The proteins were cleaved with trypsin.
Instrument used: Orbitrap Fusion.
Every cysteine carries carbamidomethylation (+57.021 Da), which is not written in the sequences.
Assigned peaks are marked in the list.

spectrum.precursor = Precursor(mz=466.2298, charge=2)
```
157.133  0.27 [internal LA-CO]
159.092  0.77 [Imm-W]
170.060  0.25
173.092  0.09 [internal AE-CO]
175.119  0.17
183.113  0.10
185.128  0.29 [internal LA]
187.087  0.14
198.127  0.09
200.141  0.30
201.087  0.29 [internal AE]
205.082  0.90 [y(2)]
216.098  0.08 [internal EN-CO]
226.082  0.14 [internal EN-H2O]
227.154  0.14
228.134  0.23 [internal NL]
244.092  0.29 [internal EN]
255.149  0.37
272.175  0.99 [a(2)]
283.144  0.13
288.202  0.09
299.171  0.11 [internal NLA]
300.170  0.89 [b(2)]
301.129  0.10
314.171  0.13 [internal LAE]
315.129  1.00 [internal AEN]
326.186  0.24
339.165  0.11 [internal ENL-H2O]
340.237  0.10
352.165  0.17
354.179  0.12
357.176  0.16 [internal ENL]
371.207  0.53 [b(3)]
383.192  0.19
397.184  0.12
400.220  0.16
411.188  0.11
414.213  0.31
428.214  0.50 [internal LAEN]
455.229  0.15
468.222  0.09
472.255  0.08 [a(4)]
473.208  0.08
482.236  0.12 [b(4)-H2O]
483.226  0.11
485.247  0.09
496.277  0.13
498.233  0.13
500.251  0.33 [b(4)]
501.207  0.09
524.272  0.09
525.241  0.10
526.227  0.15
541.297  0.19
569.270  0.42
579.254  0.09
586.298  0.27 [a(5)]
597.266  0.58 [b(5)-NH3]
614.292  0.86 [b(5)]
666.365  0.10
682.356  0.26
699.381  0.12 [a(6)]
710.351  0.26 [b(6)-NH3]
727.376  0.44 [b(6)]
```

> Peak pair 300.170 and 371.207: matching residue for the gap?
The distance between the peaks is 71.037, which fits the residue mass of alanine (A), 71.037.

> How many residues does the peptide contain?
The peptide has 8 residues.

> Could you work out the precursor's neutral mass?
It is 930.445 Da, since (m/z − 1.00728) × 2 gives that value.

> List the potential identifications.
WLAENLAD
Posterior probability: 0.99
Alternative assignments: none in contention

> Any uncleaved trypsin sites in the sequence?
It has none.